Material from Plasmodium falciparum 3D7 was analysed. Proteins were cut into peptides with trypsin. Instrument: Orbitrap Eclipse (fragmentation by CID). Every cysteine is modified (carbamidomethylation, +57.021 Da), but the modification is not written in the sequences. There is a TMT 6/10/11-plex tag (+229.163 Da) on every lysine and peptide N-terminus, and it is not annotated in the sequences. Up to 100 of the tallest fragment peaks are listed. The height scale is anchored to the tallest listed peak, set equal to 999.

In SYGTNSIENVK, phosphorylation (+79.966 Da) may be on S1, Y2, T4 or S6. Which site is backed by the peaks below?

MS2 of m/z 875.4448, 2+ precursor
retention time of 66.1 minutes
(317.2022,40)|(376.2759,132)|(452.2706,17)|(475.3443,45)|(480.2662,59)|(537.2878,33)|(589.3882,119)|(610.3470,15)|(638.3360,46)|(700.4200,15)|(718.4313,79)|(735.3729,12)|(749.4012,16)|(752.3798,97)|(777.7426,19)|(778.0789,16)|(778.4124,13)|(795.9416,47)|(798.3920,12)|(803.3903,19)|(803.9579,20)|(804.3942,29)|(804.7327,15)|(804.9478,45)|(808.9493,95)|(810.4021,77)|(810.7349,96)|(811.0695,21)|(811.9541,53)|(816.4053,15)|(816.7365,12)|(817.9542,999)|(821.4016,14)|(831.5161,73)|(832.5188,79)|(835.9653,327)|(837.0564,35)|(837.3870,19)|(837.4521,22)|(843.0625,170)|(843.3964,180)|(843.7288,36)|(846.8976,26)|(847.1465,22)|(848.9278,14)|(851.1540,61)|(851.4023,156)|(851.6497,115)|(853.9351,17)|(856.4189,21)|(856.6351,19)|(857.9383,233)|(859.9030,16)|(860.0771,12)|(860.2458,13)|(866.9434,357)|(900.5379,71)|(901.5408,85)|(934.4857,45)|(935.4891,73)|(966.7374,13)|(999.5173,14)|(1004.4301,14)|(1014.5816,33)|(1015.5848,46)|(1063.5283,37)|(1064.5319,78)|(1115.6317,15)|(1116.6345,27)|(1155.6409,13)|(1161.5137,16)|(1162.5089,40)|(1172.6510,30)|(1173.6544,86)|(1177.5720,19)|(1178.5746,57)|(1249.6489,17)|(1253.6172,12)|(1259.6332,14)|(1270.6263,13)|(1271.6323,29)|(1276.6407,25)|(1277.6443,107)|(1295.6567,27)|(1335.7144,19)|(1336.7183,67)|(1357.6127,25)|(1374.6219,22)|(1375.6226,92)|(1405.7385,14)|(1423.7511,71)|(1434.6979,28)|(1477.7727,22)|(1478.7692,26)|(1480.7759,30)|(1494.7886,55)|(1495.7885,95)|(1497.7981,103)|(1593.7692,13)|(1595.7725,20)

What is seen for b4 at 638.3360 and b5 at 752.3798 fits S6 and does not fit T4. The observation of b2 at 480.2662, b4 at 638.3360 and b5 at 752.3798 is consistent with S6 and inconsistent with Y2. Looking at b2 at 480.2662, b4 at 638.3360 and b5 at 752.3798, the match is with S6, not with S1. Position of the modification: S6. Written out: SYGTNS(ph)IENVK.

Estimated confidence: near certain
Assignments:
317.2022,b1
376.2759,y1
452.2706,a2
475.3443,y2
480.2662,b2
537.2878,b3
589.3882,y3
638.3360,b4
700.4200,y4-H2O
718.4313,y4
752.3798,b5
821.4016,b6-H3PO4
831.5161,y5
900.5379,y6-H3PO4
934.4857,b7-H3PO4
1014.5816,y7-H3PO4
1063.5283,b8-H3PO4
1115.6317,y8-H3PO4
1161.5137,b8
1172.6510,y9-H3PO4
1177.5720,b9-H3PO4
1270.6263,y9
1276.6407,b10-H3PO4
1335.7144,y10-H3PO4
1374.6219,b10